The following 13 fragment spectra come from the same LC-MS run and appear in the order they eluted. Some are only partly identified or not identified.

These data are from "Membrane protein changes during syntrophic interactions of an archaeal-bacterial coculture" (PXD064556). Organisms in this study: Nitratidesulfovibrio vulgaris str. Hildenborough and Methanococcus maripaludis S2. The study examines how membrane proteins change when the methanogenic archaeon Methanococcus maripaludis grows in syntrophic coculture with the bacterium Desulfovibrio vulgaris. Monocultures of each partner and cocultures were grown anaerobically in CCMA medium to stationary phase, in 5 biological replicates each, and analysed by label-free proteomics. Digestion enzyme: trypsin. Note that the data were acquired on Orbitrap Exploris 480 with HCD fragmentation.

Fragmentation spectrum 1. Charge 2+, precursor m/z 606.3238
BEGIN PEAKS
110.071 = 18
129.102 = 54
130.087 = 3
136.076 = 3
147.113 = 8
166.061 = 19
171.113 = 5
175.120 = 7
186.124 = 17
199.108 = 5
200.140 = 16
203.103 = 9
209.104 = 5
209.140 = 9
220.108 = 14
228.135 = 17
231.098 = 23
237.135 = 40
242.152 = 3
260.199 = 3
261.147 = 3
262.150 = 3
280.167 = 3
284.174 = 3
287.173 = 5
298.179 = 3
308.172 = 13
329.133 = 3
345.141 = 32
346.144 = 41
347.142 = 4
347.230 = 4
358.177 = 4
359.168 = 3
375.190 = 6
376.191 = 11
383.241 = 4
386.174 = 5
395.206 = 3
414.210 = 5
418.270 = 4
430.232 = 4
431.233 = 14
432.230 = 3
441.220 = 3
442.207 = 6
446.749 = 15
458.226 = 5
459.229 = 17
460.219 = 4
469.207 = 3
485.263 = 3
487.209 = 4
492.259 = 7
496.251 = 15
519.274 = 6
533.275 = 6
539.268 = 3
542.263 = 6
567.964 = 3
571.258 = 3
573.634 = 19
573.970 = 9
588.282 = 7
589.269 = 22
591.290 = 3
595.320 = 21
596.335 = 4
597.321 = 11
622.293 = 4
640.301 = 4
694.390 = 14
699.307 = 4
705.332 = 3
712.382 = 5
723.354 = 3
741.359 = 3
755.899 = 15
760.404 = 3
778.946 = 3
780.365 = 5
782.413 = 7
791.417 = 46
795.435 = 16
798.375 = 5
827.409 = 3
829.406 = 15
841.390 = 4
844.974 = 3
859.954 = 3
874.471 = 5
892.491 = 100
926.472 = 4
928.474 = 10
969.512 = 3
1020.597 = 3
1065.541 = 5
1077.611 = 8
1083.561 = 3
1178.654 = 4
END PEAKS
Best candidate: no confident match
Several fragments fit a peptide of similar m/z: VHASSGTTGKPTVVGYTR, 3+, precursor 606.66. Ions: 175.120 -> y1+ | 237.135 -> b2+ | 308.172 -> b3+ | 395.206 -> b4+ | 496.251 -> y4+ | 595.320 -> y5+ | 640.301 -> b7+ | 694.390 -> y6+ | 795.435 -> y7+ | 798.375 -> b9+ | 892.491 -> y8+ | 926.472 -> b10+ | 1077.611 -> y10+ | 1178.654 -> y11+

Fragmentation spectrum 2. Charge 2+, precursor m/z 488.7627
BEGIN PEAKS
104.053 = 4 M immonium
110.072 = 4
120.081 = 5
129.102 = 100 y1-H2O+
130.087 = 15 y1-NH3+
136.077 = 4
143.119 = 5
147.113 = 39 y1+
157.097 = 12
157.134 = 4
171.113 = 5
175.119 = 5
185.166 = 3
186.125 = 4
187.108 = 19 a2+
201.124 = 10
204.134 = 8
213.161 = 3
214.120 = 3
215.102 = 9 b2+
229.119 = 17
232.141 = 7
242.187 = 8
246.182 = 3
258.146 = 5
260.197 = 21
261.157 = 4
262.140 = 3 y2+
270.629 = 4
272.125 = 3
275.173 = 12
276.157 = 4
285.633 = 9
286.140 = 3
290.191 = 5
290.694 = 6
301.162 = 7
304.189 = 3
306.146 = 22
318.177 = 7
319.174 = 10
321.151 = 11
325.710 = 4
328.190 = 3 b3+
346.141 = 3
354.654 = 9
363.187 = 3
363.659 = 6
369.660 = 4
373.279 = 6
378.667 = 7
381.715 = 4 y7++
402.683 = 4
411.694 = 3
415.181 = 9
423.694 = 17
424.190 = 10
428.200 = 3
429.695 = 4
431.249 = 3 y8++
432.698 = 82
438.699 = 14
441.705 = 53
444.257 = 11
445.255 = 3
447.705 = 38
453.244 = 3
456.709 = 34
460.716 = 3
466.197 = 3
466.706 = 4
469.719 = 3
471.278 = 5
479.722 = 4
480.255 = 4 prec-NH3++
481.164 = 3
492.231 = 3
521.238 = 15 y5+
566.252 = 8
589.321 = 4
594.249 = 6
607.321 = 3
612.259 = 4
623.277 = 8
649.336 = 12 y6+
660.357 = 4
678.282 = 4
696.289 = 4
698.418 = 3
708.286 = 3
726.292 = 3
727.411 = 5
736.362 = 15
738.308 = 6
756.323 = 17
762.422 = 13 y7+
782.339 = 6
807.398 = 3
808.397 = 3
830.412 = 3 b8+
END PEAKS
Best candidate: DVLKGAMDK, 0.85
Probable co-eluting peptide: AKRAPMAIMESEK, 3+, precursor 487.92. Ions: 276.157 -> y2+ | 363.187 -> y3+ | 492.231 -> y4+ | 623.277 -> y5+ | 736.362 -> y6+ | 807.398 -> y7+

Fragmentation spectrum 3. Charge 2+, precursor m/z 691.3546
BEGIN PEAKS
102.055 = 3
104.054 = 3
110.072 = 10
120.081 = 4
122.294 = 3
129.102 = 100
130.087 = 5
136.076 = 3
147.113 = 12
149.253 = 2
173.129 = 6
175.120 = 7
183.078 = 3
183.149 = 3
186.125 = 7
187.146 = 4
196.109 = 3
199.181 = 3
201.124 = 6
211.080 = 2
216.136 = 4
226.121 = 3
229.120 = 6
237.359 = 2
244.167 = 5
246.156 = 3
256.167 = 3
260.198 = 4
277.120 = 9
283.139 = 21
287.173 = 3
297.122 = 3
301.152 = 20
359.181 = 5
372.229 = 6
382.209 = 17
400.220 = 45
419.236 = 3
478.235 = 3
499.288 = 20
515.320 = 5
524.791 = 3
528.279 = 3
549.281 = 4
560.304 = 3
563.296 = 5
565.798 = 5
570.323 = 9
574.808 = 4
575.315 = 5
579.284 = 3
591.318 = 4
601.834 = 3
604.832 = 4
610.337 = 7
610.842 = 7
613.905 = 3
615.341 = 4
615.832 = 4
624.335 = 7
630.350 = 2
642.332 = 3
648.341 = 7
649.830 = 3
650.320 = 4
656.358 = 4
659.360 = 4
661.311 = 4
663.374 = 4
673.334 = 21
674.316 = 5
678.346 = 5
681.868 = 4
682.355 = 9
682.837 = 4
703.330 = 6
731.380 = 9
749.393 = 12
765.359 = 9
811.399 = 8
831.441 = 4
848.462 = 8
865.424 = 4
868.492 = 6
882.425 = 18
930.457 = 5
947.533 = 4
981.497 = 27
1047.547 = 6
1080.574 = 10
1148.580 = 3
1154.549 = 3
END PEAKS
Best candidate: unassigned

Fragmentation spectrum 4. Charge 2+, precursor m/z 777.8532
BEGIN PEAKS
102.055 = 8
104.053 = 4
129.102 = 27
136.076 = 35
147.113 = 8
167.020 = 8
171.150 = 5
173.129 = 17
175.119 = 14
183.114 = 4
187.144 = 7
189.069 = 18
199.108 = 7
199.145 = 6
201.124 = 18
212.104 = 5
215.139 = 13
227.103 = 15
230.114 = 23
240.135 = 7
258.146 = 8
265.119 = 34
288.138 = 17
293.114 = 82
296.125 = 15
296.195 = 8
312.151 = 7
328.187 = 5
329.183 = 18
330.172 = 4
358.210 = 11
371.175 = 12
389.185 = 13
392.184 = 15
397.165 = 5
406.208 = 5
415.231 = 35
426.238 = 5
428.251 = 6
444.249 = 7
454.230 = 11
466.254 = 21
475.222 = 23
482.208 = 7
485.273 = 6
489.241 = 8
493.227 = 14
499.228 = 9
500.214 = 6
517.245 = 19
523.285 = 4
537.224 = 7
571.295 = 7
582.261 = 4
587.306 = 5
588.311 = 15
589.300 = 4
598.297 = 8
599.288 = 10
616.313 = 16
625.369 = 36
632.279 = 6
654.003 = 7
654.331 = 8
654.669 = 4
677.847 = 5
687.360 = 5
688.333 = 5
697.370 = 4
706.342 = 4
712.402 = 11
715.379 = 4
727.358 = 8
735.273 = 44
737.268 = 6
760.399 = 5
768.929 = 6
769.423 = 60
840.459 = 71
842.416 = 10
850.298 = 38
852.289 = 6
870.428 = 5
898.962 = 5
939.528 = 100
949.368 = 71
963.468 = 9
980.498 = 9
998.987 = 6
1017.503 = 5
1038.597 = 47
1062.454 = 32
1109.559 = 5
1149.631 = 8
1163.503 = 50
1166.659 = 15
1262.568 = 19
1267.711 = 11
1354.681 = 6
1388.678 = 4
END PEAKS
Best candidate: not identified
Several fragments fit a peptide of similar m/z: MGVTQVVAGSPIGPNK, 2+, precursor 777.92. Ions: 147.113 -> y1+ | 189.069 -> b2+ | 288.138 -> b3+ | 358.210 -> y3+ | 389.185 -> b4+ | 415.231 -> y4+ | 517.245 -> b5+ | 616.313 -> b6+ | 625.369 -> y6+ | 712.402 -> y7+ | 715.379 -> b7+ | 769.423 -> y8+ | 840.459 -> y9+ | 939.528 -> y10+ | 1038.597 -> y11+ | 1166.659 -> y12+

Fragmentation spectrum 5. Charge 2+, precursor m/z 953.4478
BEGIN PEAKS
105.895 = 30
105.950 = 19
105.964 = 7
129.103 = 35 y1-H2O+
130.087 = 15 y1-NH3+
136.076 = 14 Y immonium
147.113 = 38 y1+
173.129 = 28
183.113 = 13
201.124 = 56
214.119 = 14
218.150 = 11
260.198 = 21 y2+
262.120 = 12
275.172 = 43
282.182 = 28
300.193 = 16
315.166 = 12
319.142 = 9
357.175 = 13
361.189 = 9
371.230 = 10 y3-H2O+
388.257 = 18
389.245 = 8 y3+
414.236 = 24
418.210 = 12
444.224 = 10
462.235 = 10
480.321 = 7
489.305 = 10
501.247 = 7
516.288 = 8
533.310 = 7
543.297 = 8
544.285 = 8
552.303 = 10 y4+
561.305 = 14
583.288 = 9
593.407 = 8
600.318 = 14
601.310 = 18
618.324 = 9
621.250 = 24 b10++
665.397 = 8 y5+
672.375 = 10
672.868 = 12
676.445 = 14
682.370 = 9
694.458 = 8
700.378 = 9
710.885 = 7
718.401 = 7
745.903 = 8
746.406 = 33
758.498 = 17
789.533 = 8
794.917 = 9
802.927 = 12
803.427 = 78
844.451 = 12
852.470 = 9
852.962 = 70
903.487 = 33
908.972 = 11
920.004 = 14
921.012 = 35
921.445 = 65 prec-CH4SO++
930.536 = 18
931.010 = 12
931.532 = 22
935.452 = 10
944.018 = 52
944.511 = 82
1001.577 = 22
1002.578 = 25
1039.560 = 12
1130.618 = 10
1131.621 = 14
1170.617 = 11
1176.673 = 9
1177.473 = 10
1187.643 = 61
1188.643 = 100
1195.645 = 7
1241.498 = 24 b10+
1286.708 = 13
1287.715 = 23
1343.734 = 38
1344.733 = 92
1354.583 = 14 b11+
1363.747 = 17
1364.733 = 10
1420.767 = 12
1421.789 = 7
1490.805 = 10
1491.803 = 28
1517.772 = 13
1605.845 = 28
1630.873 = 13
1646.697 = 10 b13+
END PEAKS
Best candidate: M[+15.9949]LRNMDDSFDIYEIK, 0.50; MLRNM[+15.9949]DDSFDIYEIK, 0.30
Probable co-eluting peptide: VTVNFGVGEAGDRLTIGAK, 2+, precursor 952.52. Ions: 201.124 -> b2+ | 218.150 -> y2+ | 275.172 -> y3+ | 300.193 -> b3+ | 388.257 -> y4+ | 414.236 -> b4+ | 489.305 -> y5+ | 561.305 -> b5+ | 618.324 -> b6+ | 930.536 -> y9+ | 1001.577 -> y10+ | 1130.618 -> y11+ | 1187.643 -> y12+ | 1286.708 -> y13+ | 1343.734 -> y14+ | 1490.805 -> y15+

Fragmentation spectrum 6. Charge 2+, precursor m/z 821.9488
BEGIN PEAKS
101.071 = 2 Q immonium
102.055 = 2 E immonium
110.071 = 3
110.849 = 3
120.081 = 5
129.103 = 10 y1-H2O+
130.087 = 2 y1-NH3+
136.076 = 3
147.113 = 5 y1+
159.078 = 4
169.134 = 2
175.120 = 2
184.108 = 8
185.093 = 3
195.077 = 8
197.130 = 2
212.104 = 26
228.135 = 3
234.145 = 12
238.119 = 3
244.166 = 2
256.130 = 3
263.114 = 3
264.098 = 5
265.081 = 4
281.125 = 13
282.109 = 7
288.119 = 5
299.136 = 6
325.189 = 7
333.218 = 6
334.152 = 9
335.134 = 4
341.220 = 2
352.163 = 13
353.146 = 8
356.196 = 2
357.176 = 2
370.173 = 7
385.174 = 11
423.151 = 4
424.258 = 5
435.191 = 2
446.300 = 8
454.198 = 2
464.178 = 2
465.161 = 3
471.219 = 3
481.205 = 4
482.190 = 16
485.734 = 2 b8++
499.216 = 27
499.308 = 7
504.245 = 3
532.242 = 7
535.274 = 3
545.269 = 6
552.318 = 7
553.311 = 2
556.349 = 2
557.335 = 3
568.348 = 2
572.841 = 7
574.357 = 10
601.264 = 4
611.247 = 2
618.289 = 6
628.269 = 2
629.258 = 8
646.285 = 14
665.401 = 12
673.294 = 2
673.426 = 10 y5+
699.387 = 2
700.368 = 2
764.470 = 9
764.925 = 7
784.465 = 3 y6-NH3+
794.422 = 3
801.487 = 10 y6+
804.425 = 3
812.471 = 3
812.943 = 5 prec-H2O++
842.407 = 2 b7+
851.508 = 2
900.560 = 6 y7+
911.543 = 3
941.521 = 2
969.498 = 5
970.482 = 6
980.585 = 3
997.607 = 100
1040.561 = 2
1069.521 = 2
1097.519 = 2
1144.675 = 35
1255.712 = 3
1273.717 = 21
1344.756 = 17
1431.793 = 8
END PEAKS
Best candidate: KQENQDVQKEIRK, 0.25

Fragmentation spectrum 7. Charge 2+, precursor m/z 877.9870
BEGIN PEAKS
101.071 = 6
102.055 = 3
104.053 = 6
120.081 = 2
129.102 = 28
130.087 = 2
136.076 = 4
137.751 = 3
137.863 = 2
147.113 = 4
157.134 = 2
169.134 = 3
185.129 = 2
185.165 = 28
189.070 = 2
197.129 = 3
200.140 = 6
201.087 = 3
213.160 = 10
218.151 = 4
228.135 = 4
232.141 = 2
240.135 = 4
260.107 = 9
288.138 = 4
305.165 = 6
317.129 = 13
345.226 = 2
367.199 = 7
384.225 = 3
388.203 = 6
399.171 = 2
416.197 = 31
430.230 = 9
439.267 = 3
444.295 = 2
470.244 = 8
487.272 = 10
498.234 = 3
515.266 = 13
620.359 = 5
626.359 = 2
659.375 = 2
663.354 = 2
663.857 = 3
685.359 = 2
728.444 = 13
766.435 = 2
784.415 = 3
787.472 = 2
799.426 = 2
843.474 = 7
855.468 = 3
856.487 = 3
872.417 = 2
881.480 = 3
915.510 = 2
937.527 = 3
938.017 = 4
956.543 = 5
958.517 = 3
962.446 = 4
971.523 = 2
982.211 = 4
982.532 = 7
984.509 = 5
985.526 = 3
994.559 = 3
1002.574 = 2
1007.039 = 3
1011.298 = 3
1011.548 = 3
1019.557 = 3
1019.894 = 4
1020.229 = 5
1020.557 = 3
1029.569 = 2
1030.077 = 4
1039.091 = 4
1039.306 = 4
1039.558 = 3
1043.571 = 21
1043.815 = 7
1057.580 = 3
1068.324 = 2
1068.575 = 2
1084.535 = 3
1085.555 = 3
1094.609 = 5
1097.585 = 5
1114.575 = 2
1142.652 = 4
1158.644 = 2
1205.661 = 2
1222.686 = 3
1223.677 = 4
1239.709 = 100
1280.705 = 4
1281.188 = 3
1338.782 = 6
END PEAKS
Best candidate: unknown

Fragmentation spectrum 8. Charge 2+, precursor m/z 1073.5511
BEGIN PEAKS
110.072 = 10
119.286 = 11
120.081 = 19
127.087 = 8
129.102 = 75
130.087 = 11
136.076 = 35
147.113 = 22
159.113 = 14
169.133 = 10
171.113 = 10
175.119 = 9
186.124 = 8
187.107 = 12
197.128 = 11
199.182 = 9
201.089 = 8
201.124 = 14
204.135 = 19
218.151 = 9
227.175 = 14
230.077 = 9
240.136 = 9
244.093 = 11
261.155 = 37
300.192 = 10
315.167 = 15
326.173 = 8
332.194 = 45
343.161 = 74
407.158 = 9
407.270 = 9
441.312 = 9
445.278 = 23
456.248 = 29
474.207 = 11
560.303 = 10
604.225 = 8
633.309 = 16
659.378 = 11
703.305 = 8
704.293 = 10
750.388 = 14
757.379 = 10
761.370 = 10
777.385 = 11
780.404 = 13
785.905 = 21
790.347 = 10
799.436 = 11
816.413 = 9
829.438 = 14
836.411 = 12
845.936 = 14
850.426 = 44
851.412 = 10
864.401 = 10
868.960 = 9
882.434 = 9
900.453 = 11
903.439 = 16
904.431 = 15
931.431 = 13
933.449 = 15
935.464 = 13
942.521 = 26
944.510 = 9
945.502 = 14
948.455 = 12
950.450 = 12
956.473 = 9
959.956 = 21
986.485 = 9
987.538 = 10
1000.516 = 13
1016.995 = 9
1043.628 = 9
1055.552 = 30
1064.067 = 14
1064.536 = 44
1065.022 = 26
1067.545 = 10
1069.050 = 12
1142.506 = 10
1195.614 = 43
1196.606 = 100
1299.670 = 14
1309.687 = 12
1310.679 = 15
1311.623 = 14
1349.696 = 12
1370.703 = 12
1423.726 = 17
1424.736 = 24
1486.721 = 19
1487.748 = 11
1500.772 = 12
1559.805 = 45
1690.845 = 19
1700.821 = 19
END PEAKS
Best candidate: no confident match

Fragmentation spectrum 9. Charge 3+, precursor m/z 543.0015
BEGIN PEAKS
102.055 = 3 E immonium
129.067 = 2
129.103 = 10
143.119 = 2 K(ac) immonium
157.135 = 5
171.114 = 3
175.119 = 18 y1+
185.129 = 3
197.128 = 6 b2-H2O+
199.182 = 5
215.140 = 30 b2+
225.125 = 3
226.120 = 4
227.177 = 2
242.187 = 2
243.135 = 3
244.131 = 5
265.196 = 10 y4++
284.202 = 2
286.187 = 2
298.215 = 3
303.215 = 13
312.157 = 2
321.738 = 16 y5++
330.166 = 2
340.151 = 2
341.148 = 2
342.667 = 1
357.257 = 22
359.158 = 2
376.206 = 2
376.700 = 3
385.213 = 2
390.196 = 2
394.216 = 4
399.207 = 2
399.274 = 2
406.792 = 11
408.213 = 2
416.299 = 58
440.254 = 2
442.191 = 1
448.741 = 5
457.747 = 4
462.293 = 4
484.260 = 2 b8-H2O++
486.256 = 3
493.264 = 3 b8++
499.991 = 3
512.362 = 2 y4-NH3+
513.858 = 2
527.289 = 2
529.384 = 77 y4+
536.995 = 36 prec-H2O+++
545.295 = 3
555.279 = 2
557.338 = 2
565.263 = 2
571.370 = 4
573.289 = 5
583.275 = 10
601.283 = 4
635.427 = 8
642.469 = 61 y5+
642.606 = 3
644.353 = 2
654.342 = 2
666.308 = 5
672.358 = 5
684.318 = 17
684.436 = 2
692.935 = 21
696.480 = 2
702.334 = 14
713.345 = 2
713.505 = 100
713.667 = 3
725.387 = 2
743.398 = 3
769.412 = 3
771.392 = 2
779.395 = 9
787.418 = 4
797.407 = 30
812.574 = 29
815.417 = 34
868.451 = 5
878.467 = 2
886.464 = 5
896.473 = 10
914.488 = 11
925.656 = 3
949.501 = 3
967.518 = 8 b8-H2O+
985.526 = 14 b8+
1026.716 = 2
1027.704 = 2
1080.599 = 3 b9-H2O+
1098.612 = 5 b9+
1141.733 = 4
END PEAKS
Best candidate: TIIEKK[+42.0106]DDLKIIR, 0.20; TIIEK[+42.0106]KDDLKIIR, 0.10

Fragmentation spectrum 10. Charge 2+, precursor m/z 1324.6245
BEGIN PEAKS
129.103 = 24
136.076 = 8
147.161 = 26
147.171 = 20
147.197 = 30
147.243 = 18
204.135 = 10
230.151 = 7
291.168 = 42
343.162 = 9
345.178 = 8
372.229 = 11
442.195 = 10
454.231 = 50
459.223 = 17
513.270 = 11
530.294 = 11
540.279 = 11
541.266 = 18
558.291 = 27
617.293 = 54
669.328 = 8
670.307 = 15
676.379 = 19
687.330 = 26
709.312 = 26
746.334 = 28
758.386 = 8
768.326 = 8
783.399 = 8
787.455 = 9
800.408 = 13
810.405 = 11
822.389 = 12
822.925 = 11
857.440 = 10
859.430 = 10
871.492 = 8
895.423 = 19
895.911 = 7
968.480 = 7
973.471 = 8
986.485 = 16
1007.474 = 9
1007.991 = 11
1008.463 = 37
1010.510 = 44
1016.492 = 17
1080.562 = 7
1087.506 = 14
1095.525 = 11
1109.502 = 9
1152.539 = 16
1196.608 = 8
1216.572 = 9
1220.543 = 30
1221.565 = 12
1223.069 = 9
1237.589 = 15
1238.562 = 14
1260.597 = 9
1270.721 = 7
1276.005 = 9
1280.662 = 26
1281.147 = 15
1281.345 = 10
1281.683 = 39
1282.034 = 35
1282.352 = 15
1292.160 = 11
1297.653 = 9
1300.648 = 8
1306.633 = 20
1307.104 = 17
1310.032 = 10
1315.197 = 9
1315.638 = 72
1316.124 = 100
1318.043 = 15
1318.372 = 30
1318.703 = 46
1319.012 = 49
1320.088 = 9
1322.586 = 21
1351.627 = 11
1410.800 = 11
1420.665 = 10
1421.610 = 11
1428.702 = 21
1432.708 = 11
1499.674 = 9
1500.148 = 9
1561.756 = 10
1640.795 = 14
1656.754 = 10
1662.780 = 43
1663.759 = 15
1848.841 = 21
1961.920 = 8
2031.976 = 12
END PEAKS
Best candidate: no confident match

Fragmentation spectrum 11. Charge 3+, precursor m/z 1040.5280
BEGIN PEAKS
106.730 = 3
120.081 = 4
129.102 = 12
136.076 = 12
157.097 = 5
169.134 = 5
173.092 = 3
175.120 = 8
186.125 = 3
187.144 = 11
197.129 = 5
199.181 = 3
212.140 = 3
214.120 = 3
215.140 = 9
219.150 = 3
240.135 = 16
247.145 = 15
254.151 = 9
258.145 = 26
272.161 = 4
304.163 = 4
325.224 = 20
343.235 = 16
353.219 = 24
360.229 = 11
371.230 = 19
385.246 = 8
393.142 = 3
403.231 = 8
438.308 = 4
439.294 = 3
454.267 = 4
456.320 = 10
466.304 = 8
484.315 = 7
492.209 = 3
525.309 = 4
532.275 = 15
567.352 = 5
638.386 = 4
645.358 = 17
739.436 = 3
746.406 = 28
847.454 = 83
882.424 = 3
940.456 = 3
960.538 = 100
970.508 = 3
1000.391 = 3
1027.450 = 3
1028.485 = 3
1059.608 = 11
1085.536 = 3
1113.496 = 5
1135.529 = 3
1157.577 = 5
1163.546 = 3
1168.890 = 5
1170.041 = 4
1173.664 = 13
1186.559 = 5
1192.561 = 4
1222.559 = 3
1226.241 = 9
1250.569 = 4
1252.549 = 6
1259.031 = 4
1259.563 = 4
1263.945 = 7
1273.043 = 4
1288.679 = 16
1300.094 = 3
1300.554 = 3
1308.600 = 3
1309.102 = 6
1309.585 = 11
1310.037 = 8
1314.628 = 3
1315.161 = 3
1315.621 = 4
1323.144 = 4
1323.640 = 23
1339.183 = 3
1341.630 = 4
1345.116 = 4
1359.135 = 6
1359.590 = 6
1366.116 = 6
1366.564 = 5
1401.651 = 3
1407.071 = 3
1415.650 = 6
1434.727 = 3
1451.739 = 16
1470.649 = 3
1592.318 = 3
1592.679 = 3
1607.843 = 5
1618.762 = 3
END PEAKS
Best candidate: no peptide assigned
Several fragments fit a peptide of similar m/z: VGTIITATGYDEFDATKKEEYGYGVYDNVITTLEVER, 4+, precursor 1040.77. Ions: 157.097 -> b2+ | 175.120 -> y1+ | 258.145 -> b3+ | 304.163 -> y2+ | 371.230 -> b4+ | 403.231 -> y3+ | 484.315 -> b5+ | 532.275 -> y4+ | 645.358 -> y5+ | 746.406 -> y6+ | 847.454 -> y7+ | 960.538 -> y8+ | 1059.608 -> y9+ | 1288.679 -> y11+ | 1451.739 -> y12+

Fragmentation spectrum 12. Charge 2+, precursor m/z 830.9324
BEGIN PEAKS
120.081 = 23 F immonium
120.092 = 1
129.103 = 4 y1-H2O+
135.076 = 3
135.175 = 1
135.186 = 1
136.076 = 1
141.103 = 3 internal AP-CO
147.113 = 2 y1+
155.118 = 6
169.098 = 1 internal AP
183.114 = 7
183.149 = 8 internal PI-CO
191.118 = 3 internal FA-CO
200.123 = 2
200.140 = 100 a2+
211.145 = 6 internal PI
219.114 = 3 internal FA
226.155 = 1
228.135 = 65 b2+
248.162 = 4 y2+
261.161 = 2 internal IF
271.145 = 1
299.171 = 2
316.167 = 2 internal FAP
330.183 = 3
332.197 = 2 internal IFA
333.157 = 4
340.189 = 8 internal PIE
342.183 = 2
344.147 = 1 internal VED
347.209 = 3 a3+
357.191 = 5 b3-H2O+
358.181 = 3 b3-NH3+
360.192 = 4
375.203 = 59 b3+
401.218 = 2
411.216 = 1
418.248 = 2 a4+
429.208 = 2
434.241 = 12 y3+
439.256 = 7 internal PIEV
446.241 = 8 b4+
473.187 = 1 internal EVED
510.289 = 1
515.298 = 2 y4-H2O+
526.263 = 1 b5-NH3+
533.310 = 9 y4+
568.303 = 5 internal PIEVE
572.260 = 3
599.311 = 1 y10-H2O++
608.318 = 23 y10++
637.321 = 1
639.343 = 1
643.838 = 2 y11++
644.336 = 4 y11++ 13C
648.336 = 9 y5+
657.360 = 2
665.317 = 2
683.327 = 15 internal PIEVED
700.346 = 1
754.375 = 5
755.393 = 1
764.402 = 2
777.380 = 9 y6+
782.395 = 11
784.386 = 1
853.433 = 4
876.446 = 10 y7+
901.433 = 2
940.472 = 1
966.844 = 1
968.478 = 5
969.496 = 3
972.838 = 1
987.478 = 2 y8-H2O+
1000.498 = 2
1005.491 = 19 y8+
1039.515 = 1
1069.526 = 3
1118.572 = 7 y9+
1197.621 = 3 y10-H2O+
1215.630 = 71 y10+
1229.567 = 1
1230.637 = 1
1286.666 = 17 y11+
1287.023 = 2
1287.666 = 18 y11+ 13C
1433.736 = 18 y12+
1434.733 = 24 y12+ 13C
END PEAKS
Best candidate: NIFAPIEVEDVWTK, 0.99

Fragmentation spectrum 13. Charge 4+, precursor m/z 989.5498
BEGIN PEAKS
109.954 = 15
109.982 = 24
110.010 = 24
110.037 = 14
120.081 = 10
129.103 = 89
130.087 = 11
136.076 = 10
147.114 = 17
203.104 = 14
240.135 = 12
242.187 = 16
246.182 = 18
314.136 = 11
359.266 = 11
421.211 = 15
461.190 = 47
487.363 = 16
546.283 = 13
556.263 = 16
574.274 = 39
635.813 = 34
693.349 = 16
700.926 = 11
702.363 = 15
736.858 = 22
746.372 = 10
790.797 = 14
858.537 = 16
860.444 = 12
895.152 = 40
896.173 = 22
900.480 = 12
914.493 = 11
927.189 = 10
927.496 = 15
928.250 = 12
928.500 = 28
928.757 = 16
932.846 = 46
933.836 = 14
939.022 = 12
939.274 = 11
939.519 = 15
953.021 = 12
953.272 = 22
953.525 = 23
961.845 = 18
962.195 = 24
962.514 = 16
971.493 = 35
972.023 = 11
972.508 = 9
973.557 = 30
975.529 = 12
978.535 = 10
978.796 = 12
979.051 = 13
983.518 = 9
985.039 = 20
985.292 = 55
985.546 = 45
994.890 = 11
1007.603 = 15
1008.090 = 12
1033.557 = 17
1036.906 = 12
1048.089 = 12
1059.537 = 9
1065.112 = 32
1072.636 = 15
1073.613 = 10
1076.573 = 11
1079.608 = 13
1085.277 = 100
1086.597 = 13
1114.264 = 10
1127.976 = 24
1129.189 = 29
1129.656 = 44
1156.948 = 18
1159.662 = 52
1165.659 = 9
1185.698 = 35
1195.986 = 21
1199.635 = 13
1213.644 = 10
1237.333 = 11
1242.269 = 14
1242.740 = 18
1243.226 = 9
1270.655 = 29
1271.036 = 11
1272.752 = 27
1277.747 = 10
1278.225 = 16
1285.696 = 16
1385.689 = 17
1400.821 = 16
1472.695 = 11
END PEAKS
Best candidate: not identified